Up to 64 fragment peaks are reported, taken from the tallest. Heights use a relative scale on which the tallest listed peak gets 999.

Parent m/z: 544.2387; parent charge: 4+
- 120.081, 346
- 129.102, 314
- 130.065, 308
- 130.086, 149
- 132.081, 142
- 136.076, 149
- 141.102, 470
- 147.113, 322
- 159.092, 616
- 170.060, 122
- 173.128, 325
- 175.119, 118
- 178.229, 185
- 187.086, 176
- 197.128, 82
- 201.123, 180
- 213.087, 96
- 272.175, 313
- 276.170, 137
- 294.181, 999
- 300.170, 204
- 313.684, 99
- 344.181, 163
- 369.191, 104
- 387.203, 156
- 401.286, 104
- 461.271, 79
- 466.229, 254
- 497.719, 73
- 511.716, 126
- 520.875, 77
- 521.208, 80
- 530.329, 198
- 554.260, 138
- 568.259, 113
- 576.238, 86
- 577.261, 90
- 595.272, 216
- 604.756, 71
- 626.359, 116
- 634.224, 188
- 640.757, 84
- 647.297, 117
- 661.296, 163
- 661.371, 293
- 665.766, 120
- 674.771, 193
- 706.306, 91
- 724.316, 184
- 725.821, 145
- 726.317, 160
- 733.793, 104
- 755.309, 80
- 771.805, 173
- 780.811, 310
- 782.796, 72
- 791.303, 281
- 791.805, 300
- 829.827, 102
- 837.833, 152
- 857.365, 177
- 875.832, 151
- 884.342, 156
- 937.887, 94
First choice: LWSLNPDTGLWEEEGDFK and a calcium ion in place of two protons (+37.947 Da), position not fixed by the fragments 90%
Taxon: Homo sapiens
Observed mass: 2172.926 Da
Fragment annotation: y1 = 147.113, y2 = 294.181, y4 = 466.229, y5 = 595.272, y6 = 724.316, y13 2+ = 780.811, y14 2+ = 837.833, y16 2+ = 937.887, b2 = 300.170, b3 = 387.203, y1-H2O = 129.102, y1-NH3 = 130.086, y2-H2O = 276.170, y5-H2O = 577.261, y6-H2O = 706.306, y13-H2O 2+ = 771.805, b3-H2O = 369.191, a2 = 272.175, internal-SL-CO = 173.128, internal-SL = 201.123, imm(F) = 120.081, imm(W) = 159.092

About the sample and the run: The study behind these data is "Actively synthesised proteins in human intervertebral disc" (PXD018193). Species: Homo sapiens. Sample conditions: material: annulus fibrosus; treatment: ex vivo explant culture with heavy arginine and lysine in hypoxia (1% oxygen); time: 7 days; medium: arginine- and lysine-free alpha-MEM with 10% dialysed FBS, Arg6 and Lys4. Cleavage enzyme: trypsin. Acquired on Orbitrap Fusion Lumos with HCD.